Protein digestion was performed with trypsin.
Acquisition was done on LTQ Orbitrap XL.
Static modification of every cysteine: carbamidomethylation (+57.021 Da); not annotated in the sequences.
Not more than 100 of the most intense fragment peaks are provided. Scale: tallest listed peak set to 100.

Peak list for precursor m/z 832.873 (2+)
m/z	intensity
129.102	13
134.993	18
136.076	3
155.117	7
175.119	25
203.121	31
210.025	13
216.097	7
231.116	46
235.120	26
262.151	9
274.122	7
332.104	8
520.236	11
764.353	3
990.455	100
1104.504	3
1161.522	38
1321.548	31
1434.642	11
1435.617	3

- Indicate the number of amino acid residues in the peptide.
  14 amino acid residues.

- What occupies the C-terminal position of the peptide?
  Arginine, written R.

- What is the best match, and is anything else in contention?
  VMLCGNPEMIDETR
Match probability: 99%

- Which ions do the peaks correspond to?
  990.46 -> y8 | 231.12 -> b2 | 1161.52 -> y10 | 1321.55 -> y11 | 203.12 -> a2 | 175.12 -> y1 | 1434.64 -> y12 | 520.24 -> y4 | 332.10 -> int. CGN | 274.12 -> int. LC | 1104.50 -> y9 | 764.35 -> y6

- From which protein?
  ferredoxin--NADP(+) reductase (fpr-II, Q88E22), residues 220 to 233.

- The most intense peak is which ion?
  The signal at m/z 990.455 corresponds to y8, namely the last 8 residues (PEMIDETR), charge 1+.

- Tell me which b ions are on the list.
  b2.